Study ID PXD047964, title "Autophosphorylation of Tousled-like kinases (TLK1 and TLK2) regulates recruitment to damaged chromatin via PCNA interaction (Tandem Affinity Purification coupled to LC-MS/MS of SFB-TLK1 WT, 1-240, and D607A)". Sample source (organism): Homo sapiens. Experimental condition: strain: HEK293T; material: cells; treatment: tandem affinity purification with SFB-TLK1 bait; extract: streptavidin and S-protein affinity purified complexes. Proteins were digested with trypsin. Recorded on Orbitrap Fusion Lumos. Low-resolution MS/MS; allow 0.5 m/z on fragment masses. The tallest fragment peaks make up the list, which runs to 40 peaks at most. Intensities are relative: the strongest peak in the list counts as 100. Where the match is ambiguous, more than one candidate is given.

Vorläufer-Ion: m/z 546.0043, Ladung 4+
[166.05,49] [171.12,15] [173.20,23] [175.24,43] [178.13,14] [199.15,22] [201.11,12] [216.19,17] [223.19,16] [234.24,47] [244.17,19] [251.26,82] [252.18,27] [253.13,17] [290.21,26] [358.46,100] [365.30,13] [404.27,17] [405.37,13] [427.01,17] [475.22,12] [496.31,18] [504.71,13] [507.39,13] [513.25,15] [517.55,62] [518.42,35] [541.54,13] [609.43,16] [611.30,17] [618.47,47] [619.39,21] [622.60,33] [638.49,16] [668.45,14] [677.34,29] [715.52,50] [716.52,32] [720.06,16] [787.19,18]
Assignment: IHNEDNSQFKDHPTLN[Deamidated]DR (possible, 50%); else IHNEDN[Deamidated]SQFKDHPTLNDR (unlikely, 20%); else IHNEDNSQ[Deamidated]FKDHPTLNDR (unlikely, 15%)
Source protein: Serine/threonine-protein kinase tousled-like 2 (TLK2, Q86UE8)
Neutral mass: 2179.988 Da
Labelled peaks, assuming the first: 251.26 is b2; 175.24 is y1; 622.60 is y10++; 290.21 is y2; 619.39 is y5; 787.19 is y13++; 223.19 is a2; 609.43 is b5; 365.30 is b3